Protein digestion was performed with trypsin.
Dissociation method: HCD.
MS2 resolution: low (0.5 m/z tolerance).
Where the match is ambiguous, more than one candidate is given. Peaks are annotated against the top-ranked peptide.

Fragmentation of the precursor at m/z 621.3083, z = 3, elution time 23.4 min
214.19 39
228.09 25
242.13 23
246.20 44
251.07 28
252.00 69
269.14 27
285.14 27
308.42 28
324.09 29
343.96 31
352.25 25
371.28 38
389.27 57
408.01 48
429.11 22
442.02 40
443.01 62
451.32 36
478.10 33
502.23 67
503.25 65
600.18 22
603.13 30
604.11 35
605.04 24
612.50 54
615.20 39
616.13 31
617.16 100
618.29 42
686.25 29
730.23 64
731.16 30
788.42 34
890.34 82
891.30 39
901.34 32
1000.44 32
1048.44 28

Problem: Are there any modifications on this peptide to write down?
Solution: Yes, the peptide has carbamidomethylation on C10.

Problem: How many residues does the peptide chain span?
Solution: Length: 16 residues.

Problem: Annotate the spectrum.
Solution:
617.16: y5
890.34: y7
252.00: b2
502.23: b4
730.23: y6
389.27: b3
246.20: y2
618.29: y5+i
891.30: y7+i
451.32: b8^2
901.34: b8
731.16: y6+i
686.25: b6
308.42: b5^2
1048.44: y9
228.09: y2-H2O
600.18: y5-NH3

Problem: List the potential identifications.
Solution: NHHLLAQSAC(+57.02)INEQAR
Confidence: firm, 99%

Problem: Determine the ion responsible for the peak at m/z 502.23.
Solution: m/z: 502.23 | Ion: b4 | Description: the first 4 residues (NHHL), charge 1+